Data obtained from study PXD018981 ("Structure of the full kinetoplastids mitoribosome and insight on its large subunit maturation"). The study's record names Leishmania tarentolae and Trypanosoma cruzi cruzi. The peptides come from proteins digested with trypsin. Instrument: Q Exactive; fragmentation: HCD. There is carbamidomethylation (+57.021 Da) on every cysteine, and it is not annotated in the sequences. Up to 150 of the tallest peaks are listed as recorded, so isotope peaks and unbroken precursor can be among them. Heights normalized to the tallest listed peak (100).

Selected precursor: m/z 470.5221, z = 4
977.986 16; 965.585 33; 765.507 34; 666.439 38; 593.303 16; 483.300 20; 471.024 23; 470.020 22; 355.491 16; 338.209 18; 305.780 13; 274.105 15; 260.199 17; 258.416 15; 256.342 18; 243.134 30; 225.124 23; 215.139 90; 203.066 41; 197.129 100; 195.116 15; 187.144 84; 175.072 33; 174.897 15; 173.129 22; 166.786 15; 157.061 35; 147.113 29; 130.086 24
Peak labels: 130.09 y1-NH3, 147.11 y1, 175.07 internal-SD-CO, 187.14 y3++, 203.07 internal-SD, 215.14 a2, 225.12 b2-H2O, 243.13 b2, 260.20 y2, 274.11 internal-SDA, 338.21 b3-H2O, 483.30 y8++, 666.44 y5, 765.51 y6, 965.59 y8
Sequence: ELLSDAATLEAVHRLLK (90%)
Mods: none
Chemical formula: C83H143N23O26
Matched intensity: 61%
Bond coverage: 7 of 16
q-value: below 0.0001
Observed mass: 1878.059 Da
Residues whose order the peaks leave open: E1-L2, L3-L9, E10-A11, H13-R14